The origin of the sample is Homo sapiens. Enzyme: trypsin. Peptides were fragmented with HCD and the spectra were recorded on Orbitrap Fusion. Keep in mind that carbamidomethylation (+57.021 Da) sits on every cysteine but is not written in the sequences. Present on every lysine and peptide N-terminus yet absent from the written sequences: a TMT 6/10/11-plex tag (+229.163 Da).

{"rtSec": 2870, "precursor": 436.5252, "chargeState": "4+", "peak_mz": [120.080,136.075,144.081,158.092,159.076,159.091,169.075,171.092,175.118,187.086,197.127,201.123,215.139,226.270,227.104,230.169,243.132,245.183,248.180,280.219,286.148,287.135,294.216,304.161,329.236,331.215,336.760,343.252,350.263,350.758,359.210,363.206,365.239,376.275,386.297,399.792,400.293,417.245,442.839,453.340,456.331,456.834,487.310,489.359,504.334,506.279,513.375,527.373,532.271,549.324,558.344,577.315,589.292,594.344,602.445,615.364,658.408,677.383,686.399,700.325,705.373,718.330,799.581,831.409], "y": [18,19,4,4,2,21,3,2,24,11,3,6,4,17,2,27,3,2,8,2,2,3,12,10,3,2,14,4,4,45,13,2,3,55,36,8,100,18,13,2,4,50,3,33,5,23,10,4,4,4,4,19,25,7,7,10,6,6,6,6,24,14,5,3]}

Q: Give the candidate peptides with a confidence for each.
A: KLVIIEGDLER, probability 99%

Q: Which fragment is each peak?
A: y1 +R 175.118, y2 +E 304.161, y3 +L 417.245, y4 +D 532.271, y5 +G 589.292, y6 +E 718.330, y7 +I 831.409, b1^2 +K 294.216, b2^2 +L 350.758, b3 +V 799.581, b3^2 400.293, b4^2 +I 456.834, b5^2 +I 513.375, y1-17 158.092, y2-18 286.148, y2-17 287.135, y6-18 700.325, int IE-28 215.139, int IE 243.132, cleaved tag 230.169

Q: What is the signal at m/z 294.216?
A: mz=294.216; ion=b1^2; description=the first residue (K), charge 2+

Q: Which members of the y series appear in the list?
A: y1, y2, y3, y4, y5, y6 and y7.

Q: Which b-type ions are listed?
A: b1, b2, b3, b4 and b5.